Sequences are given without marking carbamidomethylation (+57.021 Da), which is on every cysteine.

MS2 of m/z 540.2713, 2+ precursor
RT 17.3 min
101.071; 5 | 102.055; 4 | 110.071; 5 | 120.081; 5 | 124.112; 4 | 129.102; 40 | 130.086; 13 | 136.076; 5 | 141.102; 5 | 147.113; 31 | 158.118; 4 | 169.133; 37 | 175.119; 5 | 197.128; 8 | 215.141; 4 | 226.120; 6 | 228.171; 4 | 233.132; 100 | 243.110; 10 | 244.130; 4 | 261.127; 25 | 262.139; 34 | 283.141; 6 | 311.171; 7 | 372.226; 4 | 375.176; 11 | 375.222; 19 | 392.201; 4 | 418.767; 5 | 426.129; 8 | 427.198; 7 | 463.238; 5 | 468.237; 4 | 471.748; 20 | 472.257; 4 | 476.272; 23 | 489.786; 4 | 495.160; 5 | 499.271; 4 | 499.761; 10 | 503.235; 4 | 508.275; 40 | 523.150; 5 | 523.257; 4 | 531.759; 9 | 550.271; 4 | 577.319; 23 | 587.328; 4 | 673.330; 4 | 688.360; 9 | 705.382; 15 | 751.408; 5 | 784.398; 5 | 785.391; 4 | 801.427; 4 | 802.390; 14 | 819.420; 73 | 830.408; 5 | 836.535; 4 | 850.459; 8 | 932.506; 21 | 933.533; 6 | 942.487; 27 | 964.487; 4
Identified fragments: 147.113 -> y1 +K; 262.139 -> y2 +D; 375.222 -> y3 +L; 476.272 -> y4 +T; 577.319 -> y5 +T; 705.382 -> y6 +Q; 819.420 -> y7 +N; 932.506 -> y8 +L; 261.127 -> b2 +M(+15.99)L; 503.235 -> b4 +NQ; 129.102 -> y1-H2O; 130.086 -> y1-NH3; 244.130 -> y2-H2O; 688.360 -> y6-NH3; 802.390 -> y7-NH3; 197.128 -> b2-CH4SO; 311.171 -> b3-CH4SO; 233.132 -> a2; 508.275 -> p-CH4SO^2; 531.759 -> p-NH3^2; 215.141 -> internal-TL; 243.110 -> internal-NQ; 101.071 -> imm. Q
Putative peptide: M(+15.99)LNQTTLDK - secure, 99%
Monoisotopic mass: 1078.5329 Da | Precursor error: -4.5 ppm | Share of listed intensity explained: 66% | Backbone bonds with an ion: 8 of 8 | Protein: Fer-1-like protein 6 (FER1L6, Q2WGJ9) | Position in protein: 653-661 | Taxon: Homo sapiens | Residues whose order the peaks leave open: none

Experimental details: Sample species: Homo sapiens. The digesting enzyme was trypsin. The data were collected using HCD fragmentation.